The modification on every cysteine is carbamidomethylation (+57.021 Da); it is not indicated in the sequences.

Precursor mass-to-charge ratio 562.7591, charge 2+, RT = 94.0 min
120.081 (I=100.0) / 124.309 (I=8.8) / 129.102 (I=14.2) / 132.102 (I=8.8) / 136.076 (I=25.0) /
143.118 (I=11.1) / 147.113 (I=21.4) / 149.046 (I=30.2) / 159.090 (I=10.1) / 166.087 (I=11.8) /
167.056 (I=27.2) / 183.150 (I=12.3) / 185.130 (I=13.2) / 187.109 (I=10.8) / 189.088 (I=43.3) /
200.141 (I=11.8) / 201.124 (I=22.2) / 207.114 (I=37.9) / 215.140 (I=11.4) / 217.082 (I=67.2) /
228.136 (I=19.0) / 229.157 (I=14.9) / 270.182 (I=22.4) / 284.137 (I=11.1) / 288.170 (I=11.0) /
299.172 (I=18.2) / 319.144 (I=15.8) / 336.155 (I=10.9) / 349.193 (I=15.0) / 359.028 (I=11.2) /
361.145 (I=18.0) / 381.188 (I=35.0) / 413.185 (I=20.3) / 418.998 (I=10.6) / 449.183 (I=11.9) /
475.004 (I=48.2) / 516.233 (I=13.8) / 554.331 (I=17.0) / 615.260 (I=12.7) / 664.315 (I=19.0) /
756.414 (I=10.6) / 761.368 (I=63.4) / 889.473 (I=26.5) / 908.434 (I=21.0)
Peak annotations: 147.113 (y1 +K), 349.193 (y3 +MA), 664.315 (y5 +WE), 761.368 (y6 +P), 381.188 (y6^2+), 908.434 (y7 +F), 217.082 (b2 +SE), 129.102 (y1-H2O), 200.141 (y2-H2O), 201.124 (y2-NH3), 189.088 (a2), 336.155 (a3), 413.185 (PWE internal), 615.260 (PWEMA internal), 120.081 (immonium F), 159.090 (immonium W)
Top candidate: SEFPWEMAK
Certainty: almost certain
Also possible: none
PTMs: none; Chemical formula: C52H73N11O15S; Theoretical neutral mass: 1123.5008 Da; Share of listed intensity explained: 50%; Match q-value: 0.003; Taxon: Danio rerio; Neutral mass: 1123.504 Da; Stretches of unproven order: S1-E2, W5-E6, M7-A8

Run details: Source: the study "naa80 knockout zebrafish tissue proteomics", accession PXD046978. The sample comes from Danio rerio. Digest: trypsin. Data were collected with HCD fragmentation on Orbitrap Exploris 480.